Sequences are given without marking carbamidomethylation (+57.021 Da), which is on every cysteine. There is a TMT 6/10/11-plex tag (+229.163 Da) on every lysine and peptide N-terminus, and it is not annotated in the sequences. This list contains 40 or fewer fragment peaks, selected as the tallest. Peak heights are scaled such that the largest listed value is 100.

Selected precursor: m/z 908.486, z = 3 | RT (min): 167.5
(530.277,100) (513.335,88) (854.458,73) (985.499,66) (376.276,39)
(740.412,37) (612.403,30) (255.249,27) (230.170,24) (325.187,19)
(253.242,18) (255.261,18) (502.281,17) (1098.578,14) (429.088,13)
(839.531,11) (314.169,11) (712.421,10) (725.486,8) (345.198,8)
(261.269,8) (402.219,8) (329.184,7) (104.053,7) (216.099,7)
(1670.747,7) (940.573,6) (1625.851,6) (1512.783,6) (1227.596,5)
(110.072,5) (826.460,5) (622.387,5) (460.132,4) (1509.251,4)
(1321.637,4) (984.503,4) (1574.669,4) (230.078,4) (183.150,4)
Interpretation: DGQPLNMILDDGGDLTNLVHK, probability 0.99
PTMs: only the fixed ones; Formula: C112[13C]8H197N29[15N]2O38S; Calculated mass: 2722.4366 Da; Matched intensity: 81%; Bonds covered: 14 of 20; Protein: adenosylhomocysteinase (A0A3Q2DK66); Organism: Cyprinodon variegatus; Neutral mass: 2722.436 Da
Interpreted peaks: b3 (530.28), y2 (513.34), b6 (854.46), b7 (985.50), y1 (376.28), b5 (740.41), y3 (612.40), whole tag (230.17), internal PLN (325.19), a3 (502.28), b8 (1098.58), y5 (839.53), a5 (712.42), y4 (725.49), b1 (345.20), b2 (402.22), internal LTN (329.18), immonium M (104.05), internal TN (216.10), y6 (940.57), y12 (1512.78), immonium H (110.07), a6 (826.46), internal DGG (230.08)

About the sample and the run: Organism of origin: Cyprinodon variegatus. Sample conditions: run type: fraction series; material: liver; sex: male; TMT mix: 5 ethinyl estradiol 100 ng/L pools and 5 solvent control (DMSO) pools; time: 7 days exposure. Digestion protease: trypsin. Measured on LTQ Orbitrap Elite.